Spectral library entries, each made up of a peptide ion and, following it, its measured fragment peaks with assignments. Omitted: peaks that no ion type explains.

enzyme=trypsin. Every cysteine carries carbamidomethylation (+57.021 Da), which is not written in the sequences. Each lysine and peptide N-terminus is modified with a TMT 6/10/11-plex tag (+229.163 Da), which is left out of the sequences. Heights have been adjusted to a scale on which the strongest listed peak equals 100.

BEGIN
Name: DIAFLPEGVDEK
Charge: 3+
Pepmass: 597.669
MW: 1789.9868
120.081 <19%> immonium F
157.097 <2%> int GV
187.071 <2%> int EG
199.107 <25%> int PE-CO
227.102 <30%> int PE
230.170 <23%> tag ion
245.076 <2%> int DE
284.123 <30%> int PEG
345.196 <23%> b_1
376.275 <36%> y_1
383.191 <2%> int PEGV
430.285 <10%> a_2
458.280 <26%> b_2
487.306 <8%> y_2-H2O
492.761 <2%> y_7-H2O^2+
498.218 <4%> int PEGVD
501.322 <7%> a_3
501.767 <3%> y_7^2+
505.317 <42%> y_2
529.317 <87%> b_3
602.332 <3%> y_3-H2O
620.344 <51%> y_3
648.390 <25%> a_4
676.385 <100%> b_4
719.411 <7%> y_4
758.424 <2%> y_5-H2O
761.475 <9%> a_5
776.433 <29%> y_5
789.468 <40%> b_5
887.464 <6%> y_6-H2O
905.475 <7%> y_6
1002.527 <9%> y_7
1072.584 <2%> b_8
END
Confidence in the match: almost certain, 99%

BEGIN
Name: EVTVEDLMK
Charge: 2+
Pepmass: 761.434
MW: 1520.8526
173.128 <3%> int VT-CO
201.123 <4%> int VT
230.170 <100%> tag ion
331.217 <33%> a_1
344.145 <2%> int VED
359.212 <89%> b_1
376.275 <55%> y_1
430.285 <20%> a_2
445.191 <3%> int TVED
458.280 <45%> b_2
507.315 <31%> y_2
531.332 <6%> a_3
541.317 <10%> b_3-H2O
559.327 <49%> b_3
620.399 <60%> y_3
630.401 <8%> a_4
640.386 <8%> b_4-H2O
658.396 <21%> b_4
735.426 <21%> y_4
752.427 <8%> p-H2O^2+
759.444 <4%> a_5
787.438 <20%> b_5
846.457 <3%> y_5-H2O
864.468 <22%> y_5
884.454 <3%> b_6-H2O
902.464 <65%> b_6
963.536 <12%> y_6
987.552 <3%> a_7
1015.548 <20%> b_7
1064.583 <19%> y_7
1146.587 <8%> b_8
1163.651 <13%> y_8
END
Confidence in the match: almost certain, 99%

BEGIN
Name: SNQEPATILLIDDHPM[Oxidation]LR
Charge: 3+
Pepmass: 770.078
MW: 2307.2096
110.071 <17%> immonium H
175.119 <11%> y_1
230.170 <29%> tag ion
252.134 <37%> int PAT-H2O
270.145 <18%> int PAT
298.138 <4%> int EPA
317.199 <5%> b_1
431.244 <10%> b_2
468.291 <28%> y_4-CH4SO
532.289 <16%> y_4
559.303 <31%> b_3
605.351 <63%> y_5-CH4SO
660.348 <13%> a_4
669.348 <24%> y_5
688.344 <100%> b_4
720.377 <12%> y_6-CH4SO
784.371 <4%> y_6
828.438 <4%> a_6
835.405 <17%> y_7-CH4SO
856.435 <23%> b_6
899.404 <8%> y_7
939.471 <40%> b_7-H2O
948.489 <23%> y_8-CH4SO
957.481 <25%> b_7
1012.480 <5%> y_8
1052.558 <5%> b_8-H2O
1061.574 <20%> y_9-CH4SO
1070.563 <11%> b_8
1174.647 <12%> y_10-CH4SO
1183.643 <8%> b_9
END
Confidence in the match: almost certain, 99%

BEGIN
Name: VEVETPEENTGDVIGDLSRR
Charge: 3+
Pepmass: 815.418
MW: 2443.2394
112.087 <11%> immonium R-NH3
175.119 <60%> y_1
230.170 <100%> tag ion
266.171 <87%> y_4^2+
301.243 <29%> a_1
329.238 <36%> b_1
356.145 <22%> int PEE
418.249 <17%> y_3
458.277 <98%> b_2
470.187 <10%> int PEEN
529.353 <10%> a_3
531.336 <20%> y_4
557.348 <33%> b_3
686.396 <52%> b_4
703.383 <10%> y_6
759.449 <12%> a_5
769.428 <14%> b_5-H2O
787.438 <90%> b_5
820.901 <11%> y_15-NH3^2+
1013.537 <20%> b_7
1142.573 <17%> b_8
END
Confidence in the match: almost certain, 99%